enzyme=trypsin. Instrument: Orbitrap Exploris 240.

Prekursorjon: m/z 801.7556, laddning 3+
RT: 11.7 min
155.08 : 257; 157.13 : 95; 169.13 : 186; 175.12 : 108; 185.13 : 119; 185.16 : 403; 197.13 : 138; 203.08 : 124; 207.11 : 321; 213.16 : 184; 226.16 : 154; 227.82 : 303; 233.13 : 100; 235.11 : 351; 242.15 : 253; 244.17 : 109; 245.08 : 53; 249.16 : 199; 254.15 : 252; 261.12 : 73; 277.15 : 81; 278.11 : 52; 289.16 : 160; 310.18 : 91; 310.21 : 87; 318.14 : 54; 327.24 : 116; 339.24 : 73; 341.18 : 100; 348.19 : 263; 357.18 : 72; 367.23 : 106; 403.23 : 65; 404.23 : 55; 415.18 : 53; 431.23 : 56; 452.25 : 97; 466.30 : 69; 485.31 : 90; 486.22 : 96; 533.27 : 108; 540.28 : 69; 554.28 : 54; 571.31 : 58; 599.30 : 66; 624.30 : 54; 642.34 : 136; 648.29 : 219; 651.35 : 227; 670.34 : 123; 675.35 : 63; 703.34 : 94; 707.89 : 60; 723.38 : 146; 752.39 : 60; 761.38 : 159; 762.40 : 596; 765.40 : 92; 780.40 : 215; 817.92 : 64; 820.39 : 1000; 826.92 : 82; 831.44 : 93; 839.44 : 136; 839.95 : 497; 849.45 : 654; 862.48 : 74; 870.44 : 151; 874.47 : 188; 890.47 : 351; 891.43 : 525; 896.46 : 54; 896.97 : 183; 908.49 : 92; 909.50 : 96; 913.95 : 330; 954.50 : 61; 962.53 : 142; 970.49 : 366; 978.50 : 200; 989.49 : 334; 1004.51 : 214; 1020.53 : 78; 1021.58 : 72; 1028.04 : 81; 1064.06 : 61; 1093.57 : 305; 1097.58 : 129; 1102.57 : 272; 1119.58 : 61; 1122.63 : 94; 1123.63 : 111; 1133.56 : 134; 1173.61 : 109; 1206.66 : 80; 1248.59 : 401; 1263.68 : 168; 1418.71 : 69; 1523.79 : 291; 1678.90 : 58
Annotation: 175.12 (y1), 404.23 (y4), 533.27 (y5), 648.29 (y6), 761.38 (y7), 874.47 (y8), 989.49 (y9), 1173.61 (y11), 1064.06 (y19++), 277.15 (b2), 890.47 (b7), 651.35 (b11++), 707.89 (b12++), 765.40 (b13++), 970.49 (b8-NH3), 642.34 (b11-H2O++), 249.16 (a2), 862.48 (a7), 341.18 (int. PDK)
Assignment: YITDRQLPDKAIDLIDEAASR (confidence 98%)
Chemical formula: C104H171N29O36
Precursor error: +0.3 ppm
Cleavages seen: 11 of 20
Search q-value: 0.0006
Neutral mass: 2402.245 Da
Order not shown by the fragments: Y1-I2, T3-L7, P8-K10, A18-S20